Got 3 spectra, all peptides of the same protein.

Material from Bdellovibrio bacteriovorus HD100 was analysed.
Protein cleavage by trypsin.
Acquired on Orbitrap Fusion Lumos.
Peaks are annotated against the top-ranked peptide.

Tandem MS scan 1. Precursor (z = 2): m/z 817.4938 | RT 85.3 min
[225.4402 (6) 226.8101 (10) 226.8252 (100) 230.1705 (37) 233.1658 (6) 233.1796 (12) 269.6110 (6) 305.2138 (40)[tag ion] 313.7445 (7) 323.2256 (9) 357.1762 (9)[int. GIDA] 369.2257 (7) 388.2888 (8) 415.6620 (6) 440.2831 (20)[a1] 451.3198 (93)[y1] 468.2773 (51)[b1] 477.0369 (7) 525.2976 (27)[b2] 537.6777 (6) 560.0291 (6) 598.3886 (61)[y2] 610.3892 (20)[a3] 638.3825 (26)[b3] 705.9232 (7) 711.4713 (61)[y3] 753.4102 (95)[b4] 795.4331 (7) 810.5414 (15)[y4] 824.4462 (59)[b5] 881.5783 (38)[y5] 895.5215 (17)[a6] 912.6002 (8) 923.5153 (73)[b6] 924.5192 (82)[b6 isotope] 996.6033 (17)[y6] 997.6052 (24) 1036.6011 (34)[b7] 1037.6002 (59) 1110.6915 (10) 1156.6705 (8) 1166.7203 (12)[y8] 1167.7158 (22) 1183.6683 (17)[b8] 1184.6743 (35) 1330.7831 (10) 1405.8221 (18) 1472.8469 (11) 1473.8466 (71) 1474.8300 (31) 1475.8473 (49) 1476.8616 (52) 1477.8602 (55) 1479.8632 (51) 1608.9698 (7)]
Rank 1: (+304.21)-YGIDAVLFK(+304.21)
Match probability: 0.99

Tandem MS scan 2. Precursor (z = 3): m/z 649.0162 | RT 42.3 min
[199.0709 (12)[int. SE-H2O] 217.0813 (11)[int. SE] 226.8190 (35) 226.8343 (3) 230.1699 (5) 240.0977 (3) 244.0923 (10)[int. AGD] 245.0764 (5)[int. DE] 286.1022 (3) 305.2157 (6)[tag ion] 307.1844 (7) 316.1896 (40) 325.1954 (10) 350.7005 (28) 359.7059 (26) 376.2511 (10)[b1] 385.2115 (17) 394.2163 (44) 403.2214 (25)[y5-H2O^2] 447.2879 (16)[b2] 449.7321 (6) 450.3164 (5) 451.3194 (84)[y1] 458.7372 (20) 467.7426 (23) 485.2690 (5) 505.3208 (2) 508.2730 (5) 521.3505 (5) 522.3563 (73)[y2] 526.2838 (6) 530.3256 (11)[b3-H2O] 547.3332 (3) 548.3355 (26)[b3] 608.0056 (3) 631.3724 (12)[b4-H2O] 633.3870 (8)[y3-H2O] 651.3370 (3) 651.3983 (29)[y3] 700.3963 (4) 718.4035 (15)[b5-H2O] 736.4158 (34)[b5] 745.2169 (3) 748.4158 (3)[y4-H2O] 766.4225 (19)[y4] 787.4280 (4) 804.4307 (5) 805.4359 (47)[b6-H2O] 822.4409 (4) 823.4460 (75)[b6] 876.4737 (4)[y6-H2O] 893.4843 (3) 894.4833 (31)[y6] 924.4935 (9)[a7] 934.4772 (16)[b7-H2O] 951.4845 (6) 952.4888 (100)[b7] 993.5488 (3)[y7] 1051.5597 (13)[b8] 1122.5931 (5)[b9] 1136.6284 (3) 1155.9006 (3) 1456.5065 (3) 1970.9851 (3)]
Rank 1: (+304.21)-AATTSSEVAGDEAK(+304.21)
Match probability: 0.99

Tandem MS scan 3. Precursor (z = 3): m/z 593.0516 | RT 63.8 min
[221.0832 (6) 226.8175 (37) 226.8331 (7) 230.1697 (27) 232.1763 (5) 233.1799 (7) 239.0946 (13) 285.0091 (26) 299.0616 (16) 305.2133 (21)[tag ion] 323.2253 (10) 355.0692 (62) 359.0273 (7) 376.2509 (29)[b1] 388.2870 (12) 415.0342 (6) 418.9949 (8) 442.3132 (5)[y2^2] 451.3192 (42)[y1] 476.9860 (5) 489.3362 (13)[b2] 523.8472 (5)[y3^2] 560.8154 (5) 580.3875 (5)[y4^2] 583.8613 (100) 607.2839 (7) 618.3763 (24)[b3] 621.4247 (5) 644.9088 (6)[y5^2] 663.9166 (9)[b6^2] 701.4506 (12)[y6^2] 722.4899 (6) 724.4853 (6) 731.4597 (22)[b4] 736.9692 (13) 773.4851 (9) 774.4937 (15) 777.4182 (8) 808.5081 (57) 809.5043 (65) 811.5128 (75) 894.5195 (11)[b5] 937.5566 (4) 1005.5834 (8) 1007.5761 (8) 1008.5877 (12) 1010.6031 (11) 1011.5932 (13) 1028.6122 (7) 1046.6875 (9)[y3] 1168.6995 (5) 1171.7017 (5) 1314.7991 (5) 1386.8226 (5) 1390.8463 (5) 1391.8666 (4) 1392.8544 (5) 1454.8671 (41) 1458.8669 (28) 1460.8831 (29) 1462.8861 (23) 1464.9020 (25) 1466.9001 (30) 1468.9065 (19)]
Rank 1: (+304.21)-ALELYK(+304.21)K(+304.21)
Match probability: 0.99

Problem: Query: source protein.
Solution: Putative soluble lytic transglycosylase (mltE, Q6MNV6).

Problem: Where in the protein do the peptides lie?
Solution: AATTSSEVAGDEAK (227-240), ALELYKK (362-368), YGIDAVLFK (575-583).

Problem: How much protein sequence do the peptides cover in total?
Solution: Sequence coverage is 4% (30 of 742 residues).